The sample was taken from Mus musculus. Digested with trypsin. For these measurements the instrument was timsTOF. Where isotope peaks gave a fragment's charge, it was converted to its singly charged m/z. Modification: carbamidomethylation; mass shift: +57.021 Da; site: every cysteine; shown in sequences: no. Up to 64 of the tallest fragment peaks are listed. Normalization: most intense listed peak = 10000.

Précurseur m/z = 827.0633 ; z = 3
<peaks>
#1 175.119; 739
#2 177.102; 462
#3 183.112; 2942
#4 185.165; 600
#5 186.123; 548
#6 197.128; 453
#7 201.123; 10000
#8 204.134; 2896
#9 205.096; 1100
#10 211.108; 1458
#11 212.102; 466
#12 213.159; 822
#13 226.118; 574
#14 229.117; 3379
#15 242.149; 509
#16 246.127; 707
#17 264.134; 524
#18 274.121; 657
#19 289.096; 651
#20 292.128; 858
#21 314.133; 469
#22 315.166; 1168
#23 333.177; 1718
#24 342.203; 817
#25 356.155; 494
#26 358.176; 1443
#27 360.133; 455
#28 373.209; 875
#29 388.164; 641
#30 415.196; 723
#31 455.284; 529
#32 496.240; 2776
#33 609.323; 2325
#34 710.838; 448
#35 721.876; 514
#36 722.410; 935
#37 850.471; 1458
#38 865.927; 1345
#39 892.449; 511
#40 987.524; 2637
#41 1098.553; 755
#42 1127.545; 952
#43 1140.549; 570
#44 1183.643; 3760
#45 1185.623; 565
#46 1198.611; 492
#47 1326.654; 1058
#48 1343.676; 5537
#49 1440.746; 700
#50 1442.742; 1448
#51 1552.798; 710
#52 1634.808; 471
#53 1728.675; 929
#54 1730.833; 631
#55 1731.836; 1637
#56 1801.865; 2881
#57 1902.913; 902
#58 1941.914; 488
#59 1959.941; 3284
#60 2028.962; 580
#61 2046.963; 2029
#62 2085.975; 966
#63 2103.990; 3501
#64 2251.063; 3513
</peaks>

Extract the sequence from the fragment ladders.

The precursor ion (m/z 827.0633, charge 3+) has a neutral mass of 2478.168 Da.

Take water plus a proton (19.018) as the start and read the y series from the C-terminus:
y2 204.134: +185.116 = perhaps G + K (order unknown)
y3 333.177: +129.043 = E
y4 496.240: +163.063 = Y
y5 609.323: +113.083 = L/I
y6 722.410: +113.087 = L/I
y7 850.471: +128.061 = Q
y8 987.524: +137.053 = H
y10 1183.643: +196.119 = perhaps P + V (order unknown)
y11 1343.676: +160.033 = C(+57.02)
y12 1442.742: +99.066 = V
y14 1730.833: +288.091 = perhaps C(+57.02) + Q (order unknown)
y15 1801.865: +71.032 = A
y16 1902.913: +101.048 = T
y17 1959.941: +57.028 = G
y18 2046.963: +87.022 = S
y19 2103.990: +57.027 = G
y20 2251.063: +147.073 = F
Gap between the last y ion and the whole peptide (MH+): 228.11 = perhaps D + L/I, or E + V, or M + P (order unknown)

Partial sequence: {228.11}FGSGTA{288.091}VC{196.119}HQLLYE{185.116}. L is written for L/I.

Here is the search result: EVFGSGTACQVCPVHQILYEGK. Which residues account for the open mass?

228.11 Da is EV, whose residues add up to 228.111.
288.091 Da is C(cam)Q, whose residues add up to 288.089.
196.119 Da is PV, whose residues add up to 196.121.
185.116 Da is GK, whose residues add up to 185.116.
Whole peptide: calculated 2478.167 Da, measured 2478.168.

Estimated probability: 99%
Fragment ions:
ion	m/z
y2	204.13
y3	333.18
y4	496.24
y5	609.32
y6	722.41
y7	850.47
y8	987.52
y10	1183.64
y11	1343.68
y12	1442.74
y12(2+)	721.88
y14	1730.83
y14(2+)	865.93
y15	1801.87
y16	1902.91
y17	1959.94
y18	2046.96
y19	2103.99
y20	2251.06
b2	229.12
y2-18	186.12
y3-18	315.17
y11-17	1326.65
y13-18	1552.80
y17-18	1941.91
y18-18	2028.96
y19-18	2085.98
b2-18	211.11
b3-18	358.18
b4-18	415.20
a2	201.12
internal FG-28	177.10
internal PV	197.13
internal FG	205.10
internal QI	242.15
internal FGS-18	274.12
internal CQ	289.10
internal FGS	292.13
internal ACQ	360.13
internal CQV	388.16